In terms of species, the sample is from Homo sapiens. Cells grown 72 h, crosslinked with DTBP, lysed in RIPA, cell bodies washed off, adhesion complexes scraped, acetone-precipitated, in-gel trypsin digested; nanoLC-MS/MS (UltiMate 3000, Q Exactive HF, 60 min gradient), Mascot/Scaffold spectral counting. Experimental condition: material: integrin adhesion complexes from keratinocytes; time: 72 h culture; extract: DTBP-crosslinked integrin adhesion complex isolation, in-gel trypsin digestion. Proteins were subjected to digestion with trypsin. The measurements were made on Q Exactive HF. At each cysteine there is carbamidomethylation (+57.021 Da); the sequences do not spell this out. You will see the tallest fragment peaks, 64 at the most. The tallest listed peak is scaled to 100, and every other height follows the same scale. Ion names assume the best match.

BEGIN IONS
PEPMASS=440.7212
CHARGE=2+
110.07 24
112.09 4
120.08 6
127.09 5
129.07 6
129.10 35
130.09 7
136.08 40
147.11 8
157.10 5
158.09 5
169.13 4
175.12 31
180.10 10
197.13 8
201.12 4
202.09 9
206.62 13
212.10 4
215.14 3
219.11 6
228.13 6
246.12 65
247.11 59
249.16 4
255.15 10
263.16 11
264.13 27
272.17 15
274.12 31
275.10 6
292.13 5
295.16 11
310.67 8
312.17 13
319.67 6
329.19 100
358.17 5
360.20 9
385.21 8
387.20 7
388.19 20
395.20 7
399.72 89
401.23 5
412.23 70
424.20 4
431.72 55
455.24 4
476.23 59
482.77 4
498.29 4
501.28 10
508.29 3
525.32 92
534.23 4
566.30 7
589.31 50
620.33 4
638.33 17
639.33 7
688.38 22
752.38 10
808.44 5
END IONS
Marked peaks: 175.12 -> y1; 272.17 -> y2; 329.19 -> y3; 476.23 -> y4; 589.31 -> y5; 295.16 -> y5^2; 752.38 -> y6; 292.13 -> b2; 158.09 -> y1-17; 255.15 -> y2-17; 312.17 -> y3-17; 412.23 -> y4-64; 525.32 -> y5-64; 263.16 -> y5-64^2; 688.38 -> y6-64; 274.12 -> b2-18; 387.20 -> b3-18; 388.19 -> b3-17; 264.13 -> a2; 431.72 -> precursor-18^2; 112.09 -> R-17 immonium; 136.08 -> Y immonium
Top hit: QYLM(+15.99)GPR, confident
Formula: C38H61N11O11S
Calculated monoisotopic mass: 879.4273 Da
Intensity explained: 58%
Protein's organism: Homo sapiens
Neutral mass: 879.428 Da
Residues the ladder does not order: none